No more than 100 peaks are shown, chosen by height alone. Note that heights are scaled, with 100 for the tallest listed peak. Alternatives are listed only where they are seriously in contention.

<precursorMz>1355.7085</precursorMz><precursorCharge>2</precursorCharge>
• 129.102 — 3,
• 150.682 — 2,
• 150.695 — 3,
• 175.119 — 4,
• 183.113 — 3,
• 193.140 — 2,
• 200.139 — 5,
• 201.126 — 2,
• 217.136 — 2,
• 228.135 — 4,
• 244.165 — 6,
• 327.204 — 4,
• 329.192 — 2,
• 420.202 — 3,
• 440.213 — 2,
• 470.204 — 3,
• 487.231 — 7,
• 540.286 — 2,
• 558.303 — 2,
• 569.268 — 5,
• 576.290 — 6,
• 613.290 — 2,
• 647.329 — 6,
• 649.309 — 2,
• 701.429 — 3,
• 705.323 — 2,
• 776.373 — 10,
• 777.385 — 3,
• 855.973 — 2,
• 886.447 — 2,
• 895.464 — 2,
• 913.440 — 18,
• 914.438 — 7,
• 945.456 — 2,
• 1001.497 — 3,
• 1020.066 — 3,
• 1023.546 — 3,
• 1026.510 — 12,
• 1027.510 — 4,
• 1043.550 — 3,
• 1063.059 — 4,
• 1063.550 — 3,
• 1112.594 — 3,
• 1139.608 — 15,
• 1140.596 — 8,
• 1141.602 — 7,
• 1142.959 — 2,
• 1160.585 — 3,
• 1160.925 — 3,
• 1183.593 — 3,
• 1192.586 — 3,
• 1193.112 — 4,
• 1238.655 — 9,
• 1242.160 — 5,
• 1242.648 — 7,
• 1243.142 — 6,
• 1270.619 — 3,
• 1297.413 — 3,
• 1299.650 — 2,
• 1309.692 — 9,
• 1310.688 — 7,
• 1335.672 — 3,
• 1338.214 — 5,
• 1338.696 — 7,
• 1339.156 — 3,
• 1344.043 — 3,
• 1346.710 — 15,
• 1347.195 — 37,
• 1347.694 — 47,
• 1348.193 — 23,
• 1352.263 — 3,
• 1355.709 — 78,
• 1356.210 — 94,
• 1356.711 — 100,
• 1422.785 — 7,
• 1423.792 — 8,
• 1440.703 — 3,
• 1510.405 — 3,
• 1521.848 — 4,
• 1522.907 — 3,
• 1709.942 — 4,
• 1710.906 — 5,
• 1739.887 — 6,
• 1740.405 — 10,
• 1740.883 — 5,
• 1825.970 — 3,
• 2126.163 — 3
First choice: QVVCGVSGGVDSTVLAVLLHEAGVNMR, probability 99%
PTMs: none; Monoisotopic mass: 2709.3942 Da; Mass error: +3.0 ppm; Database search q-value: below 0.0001; Source protein: GMP synthase (glutamine-hydrolyzing) (Amuc_0738, B2UQ39); Organism: Akkermansia muciniphila; Residues the ladder does not order: Q1-V2, C4-G5, S7-V10, S12-T13, G23-V24, N25-M26
Fragment annotation:
mz,ion
175.119,y1 +R
420.202,y3 +NM
576.290,y5 +GV
647.329,y6 +A
776.373,y7 +E
913.440,y8 +H
1026.510,y9 +L
1139.608,y10 +L
1238.655,y11 +V
1309.692,y12 +A
1422.785,y13 +L
1521.848,y14 +V
1709.942,y16 +ST
1063.059,y21++
1112.594,y22++ +V
1192.586,y24++ +CG
1242.160,y25++ +V
228.135,b2 +QV
327.204,b3 +V
487.231,b5 +CG
886.447,b10
1183.593,y24-H2O++
470.204,b5-NH3
569.268,b6-NH3
1270.619,b14-H2O
1023.546,b21-H2O++
200.139,a2
1346.710,precursor-H2O++
1347.195,precursor-NH3++
1355.709,precursor++
914.438,y8 isotope
1027.510,y9 isotope
1310.688,y12 isotope
1347.694,precursor-NH3++ isotope
1348.193,precursor-NH3++ 2nd isotope
1356.210,precursor++ isotope
1356.711,precursor++ 2nd isotope
1423.792,y13 isotope

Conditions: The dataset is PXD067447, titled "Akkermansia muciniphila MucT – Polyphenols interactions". In terms of species, the sample is from Akkermansia muciniphila ATCC BAA-835. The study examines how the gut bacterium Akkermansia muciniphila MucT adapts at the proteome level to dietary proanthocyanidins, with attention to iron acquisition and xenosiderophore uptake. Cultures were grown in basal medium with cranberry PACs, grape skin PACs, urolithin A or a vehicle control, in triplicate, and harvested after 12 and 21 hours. Cell pellets lysed by sonication in Tris buffer, proteins reduced, alkylated and trypsin digested; peptides analysed by nanoLC-MS/MS on an nLC1000 with an Orbitrap Exploris 480. The sample: strain: MucT (ATCC BAA-835); material: cells; medium: basal medium; treatment: vehicle control; time: 12 h. Protease: trypsin. For these measurements the instrument was Orbitrap Exploris 480 and fragmentation was done by HCD.